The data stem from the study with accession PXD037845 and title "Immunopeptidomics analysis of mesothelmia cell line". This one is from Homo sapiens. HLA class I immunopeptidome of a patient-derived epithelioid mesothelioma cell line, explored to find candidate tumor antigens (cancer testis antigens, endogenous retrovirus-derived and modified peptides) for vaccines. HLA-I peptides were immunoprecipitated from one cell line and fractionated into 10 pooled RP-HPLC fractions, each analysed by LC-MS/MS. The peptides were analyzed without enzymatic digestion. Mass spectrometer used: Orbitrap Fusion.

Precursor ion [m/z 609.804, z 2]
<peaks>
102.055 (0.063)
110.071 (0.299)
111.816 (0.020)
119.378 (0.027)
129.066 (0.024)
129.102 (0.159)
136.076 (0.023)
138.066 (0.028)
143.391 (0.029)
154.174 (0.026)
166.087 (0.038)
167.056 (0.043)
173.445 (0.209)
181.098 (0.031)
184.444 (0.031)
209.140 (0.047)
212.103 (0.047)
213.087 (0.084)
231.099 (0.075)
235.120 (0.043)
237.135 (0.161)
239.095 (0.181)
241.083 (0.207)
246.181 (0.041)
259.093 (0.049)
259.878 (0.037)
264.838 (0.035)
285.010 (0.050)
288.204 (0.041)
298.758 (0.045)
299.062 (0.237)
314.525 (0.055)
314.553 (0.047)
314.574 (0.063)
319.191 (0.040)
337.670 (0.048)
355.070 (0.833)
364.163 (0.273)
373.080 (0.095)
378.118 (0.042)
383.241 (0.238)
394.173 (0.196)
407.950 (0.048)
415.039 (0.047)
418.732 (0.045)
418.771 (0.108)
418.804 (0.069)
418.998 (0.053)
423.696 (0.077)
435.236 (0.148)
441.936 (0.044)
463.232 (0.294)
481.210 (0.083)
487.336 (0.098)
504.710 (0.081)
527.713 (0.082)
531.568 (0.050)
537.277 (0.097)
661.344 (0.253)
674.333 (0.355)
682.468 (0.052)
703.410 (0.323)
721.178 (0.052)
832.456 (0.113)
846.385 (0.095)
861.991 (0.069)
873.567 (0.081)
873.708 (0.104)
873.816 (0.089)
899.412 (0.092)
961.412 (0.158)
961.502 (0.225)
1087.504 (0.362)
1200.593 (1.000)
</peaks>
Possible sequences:
1. QEEESEAKRL (90%)
Modifications: none | Theoretical neutral mass: 1217.5888 Da | Bond coverage: 6 of 9
What each peak is:
288.204: y2 +RL
487.336: y4 +AK
703.410: y6 +SE
832.456: y7 +E
961.502: y8 +E
1087.504: b9
241.083: b2-NH3
102.055: immonium E